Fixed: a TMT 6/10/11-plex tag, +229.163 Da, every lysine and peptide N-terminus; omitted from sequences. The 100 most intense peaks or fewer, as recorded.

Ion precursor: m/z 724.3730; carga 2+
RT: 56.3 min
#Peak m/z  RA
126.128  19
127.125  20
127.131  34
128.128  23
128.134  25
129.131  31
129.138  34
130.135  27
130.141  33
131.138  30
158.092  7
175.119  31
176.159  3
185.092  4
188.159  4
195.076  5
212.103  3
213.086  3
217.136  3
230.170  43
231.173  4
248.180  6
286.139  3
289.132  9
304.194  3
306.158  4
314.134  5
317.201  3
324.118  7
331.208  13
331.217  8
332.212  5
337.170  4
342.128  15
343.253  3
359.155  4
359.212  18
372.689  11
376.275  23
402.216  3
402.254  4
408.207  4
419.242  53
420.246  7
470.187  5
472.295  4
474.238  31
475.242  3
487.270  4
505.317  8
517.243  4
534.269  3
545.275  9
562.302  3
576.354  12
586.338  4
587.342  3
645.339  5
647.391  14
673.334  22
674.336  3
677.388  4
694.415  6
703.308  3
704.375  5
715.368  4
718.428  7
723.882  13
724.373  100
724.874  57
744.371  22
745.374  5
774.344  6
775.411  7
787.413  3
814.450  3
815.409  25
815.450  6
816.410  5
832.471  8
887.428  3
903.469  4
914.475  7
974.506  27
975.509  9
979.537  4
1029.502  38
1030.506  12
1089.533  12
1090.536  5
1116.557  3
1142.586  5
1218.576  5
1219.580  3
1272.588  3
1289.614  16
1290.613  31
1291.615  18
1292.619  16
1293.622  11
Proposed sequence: EDAQAAVDLMR [99%]
Calculated monoisotopic mass: 1446.7340 Da; Precursor mass error: -1.7 ppm; Intensity explained: 72%; Bond coverage: 10 of 10; Observed mass: 1446.731 Da; Order taken from the database: none
Fragment matches: 126.13 -> tag reporter; 127.13 -> tag reporter; 127.13 -> tag reporter; 128.13 -> tag reporter; 128.13 -> tag reporter; 129.13 -> tag reporter; 129.14 -> tag reporter; 130.14 -> tag reporter; 130.14 -> tag reporter; 131.14 -> tag reporter; 158.09 -> y1-NH3; 175.12 -> y1; 230.17 -> whole tag; 231.17 -> whole tag M+1; 286.14 -> int(AVD); 289.13 -> y2-NH3; 306.16 -> y2; 331.22 -> a1; 359.21 -> b1; 402.22 -> y3-NH3; 419.24 -> y3; 420.25 -> y3 M+1; 474.24 -> b2; 475.24 -> b2 M+1; 517.24 -> y4-NH3; 534.27 -> y4; 545.28 -> b3; 645.34 -> a4; 673.33 -> b4; 674.34 -> b4 M+1; 704.38 -> y6; 715.37 -> parent-H2O^2; 724.37 -> parent^2; 724.87 -> parent^2 M+1; 744.37 -> b5; 745.37 -> b5 M+1; 775.41 -> y7; 787.41 -> a6; 815.41 -> b6; 816.41 -> b6 M+1; 903.47 -> y8; 914.48 -> b7; 974.51 -> y9; 975.51 -> y9 M+1; 1029.50 -> b8; 1030.51 -> b8 M+1; 1089.53 -> y10; 1090.54 -> y10 M+1; 1142.59 -> b9

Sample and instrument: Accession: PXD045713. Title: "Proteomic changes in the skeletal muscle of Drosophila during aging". The sample was prepared from Drosophila melanogaster. Sample details: run type: fraction series; strain: w1118; material: thorax (skeletal muscle), male; mixed conditions: age 1 week and 8 weeks; fraction: 2. Proteins were subjected to digestion with trypsin. For these measurements the instrument was Orbitrap Fusion and fragmentation was done by HCD.